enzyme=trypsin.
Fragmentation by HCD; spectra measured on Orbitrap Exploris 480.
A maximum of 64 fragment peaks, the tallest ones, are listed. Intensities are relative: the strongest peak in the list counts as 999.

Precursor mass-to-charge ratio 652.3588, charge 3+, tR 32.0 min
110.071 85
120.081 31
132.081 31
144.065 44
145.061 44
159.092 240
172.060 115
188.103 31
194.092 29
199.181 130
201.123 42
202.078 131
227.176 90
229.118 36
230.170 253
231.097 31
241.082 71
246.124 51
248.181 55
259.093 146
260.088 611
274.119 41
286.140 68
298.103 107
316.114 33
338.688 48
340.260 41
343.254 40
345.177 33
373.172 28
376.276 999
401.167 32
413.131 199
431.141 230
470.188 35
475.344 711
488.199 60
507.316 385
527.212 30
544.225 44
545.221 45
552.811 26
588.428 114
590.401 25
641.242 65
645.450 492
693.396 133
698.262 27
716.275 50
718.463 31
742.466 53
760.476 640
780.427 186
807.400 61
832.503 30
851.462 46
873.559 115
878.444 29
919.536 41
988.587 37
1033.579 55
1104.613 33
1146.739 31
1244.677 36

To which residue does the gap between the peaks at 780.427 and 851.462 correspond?
The residue mass of alanine (A) is 71.037, which matches the gap of 71.035.

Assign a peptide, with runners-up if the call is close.
1) LILLHGANSNAASWMK(+229.16) | 90%

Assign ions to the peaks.
376.276: y1, 507.316: y2, 693.396: y3, 780.427: y4, 851.462: y5, 227.176: b2, 340.260: b3, 590.401: b5, 718.463: b7, 832.503: b8, 919.536: b9, 1033.579: b10, 1104.613: b11, 552.811: b11++, 338.688: y3-NH3++, 1244.677: b13-H2O, 199.181: a2, 110.071: Imm-H, 159.092: Imm-W, 230.170: intact tag